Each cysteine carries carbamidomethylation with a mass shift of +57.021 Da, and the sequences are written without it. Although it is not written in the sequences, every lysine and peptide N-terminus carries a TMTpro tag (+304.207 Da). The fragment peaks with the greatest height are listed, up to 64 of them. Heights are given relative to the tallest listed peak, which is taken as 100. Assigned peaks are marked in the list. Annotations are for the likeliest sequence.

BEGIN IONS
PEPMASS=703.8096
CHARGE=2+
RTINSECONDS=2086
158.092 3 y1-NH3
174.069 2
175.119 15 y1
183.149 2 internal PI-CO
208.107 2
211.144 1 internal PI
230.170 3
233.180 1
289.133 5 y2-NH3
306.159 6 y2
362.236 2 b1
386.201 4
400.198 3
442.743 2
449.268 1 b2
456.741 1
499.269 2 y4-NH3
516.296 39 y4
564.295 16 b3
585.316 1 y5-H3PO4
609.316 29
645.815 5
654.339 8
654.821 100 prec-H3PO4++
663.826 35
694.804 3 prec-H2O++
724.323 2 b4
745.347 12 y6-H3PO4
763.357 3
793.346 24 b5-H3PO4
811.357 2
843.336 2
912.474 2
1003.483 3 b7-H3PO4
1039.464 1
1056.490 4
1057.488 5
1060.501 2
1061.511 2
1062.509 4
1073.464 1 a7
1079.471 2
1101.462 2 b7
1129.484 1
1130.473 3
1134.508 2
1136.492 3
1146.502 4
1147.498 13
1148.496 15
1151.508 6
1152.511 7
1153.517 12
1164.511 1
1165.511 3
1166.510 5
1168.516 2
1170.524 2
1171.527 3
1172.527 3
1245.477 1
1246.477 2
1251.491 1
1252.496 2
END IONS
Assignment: GSDCS[+79.9663]PIMR [secure]
Mods: phosphorylation on S5 | Formula: C47[13C]7H93N14[15N]2O21PS2 | Share of listed intensity explained: 52% | Bond coverage: 7 of 8 | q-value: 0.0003 | Protein: Syntabulin (SYBU, Q9NX95) | Protein positions: 237-245 | Organism: Homo sapiens

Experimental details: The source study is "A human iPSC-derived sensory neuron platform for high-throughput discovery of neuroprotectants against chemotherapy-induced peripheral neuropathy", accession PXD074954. The sample originates from Homo sapiens. The sample: run type: fraction series; extract: Fe-NTA phosphopeptide enrichment; fraction: 9. Proteolytic enzyme: trypsin. Acquisition details: instrument Orbitrap Ascend, fragmentation HCD.